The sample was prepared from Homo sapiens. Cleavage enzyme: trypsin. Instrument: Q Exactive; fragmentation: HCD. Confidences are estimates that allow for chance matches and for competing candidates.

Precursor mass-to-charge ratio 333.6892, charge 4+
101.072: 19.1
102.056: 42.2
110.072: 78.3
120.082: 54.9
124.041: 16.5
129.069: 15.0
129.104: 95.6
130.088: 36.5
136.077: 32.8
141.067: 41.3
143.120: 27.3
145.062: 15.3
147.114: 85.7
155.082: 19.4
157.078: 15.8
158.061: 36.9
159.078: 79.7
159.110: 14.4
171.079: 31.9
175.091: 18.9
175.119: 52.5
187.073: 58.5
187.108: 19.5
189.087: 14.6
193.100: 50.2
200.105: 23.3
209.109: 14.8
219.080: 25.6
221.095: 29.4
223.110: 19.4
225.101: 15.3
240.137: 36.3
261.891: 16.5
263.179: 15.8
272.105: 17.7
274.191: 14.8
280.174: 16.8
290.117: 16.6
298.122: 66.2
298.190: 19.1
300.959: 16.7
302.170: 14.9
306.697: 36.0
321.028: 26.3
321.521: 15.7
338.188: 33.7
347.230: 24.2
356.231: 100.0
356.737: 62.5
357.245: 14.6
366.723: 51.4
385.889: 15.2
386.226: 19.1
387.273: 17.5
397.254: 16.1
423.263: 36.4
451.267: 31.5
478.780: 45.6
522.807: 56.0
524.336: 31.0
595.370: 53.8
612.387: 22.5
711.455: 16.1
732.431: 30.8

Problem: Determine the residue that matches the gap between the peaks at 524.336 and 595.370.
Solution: The residue mass of alanine (A) is 71.037, which matches the gap of 71.034.

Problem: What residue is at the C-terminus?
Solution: Arginine, symbol R.

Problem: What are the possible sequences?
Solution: TGEAQIHAHLVR (0.99)

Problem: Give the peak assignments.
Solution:
175.119	y1
274.191	y2
387.273	y3
524.336	y4
595.370	y5
298.190	y5(2+)
732.431	y6
366.723	y6(2+)
423.263	y7(2+)
522.807	y9(2+)
159.078	b2
478.780	y8-17(2+)
141.067	b2-18
101.072	imm(Q)
102.056	imm(E)
110.072	imm(H)